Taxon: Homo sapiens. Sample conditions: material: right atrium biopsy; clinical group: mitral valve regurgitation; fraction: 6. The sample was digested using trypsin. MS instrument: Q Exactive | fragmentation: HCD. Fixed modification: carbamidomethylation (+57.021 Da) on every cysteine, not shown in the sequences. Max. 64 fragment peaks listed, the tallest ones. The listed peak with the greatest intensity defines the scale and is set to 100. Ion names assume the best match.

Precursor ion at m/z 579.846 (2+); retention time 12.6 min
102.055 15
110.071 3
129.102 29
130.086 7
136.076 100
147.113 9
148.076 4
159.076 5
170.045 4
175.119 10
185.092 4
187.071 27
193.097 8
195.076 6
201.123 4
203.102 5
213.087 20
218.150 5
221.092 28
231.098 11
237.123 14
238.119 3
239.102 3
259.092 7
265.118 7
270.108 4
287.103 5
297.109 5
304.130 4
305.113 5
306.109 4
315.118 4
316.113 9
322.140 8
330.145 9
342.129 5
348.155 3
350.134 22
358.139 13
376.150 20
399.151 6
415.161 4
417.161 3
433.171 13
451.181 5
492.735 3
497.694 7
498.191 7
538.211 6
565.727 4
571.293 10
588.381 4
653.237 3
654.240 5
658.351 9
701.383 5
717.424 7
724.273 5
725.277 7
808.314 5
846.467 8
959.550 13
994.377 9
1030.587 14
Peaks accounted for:
y1: 175.119
y5: 588.381
y6: 717.424
y7: 846.467
y8: 959.550
y9: 1030.587
imm(E): 102.055
Candidates:
1) KALEELATKR: 90%
Explained intensity: 11%
Backbone bonds with an ion: 6 of 9
Source protein: Tubulin polymerization-promoting protein family member 3 (TPPP3, Q9BW30)
Protein's organism: Homo sapiens
Neutral mass: 1157.677 Da
Residues the ladder does not order: L6-K9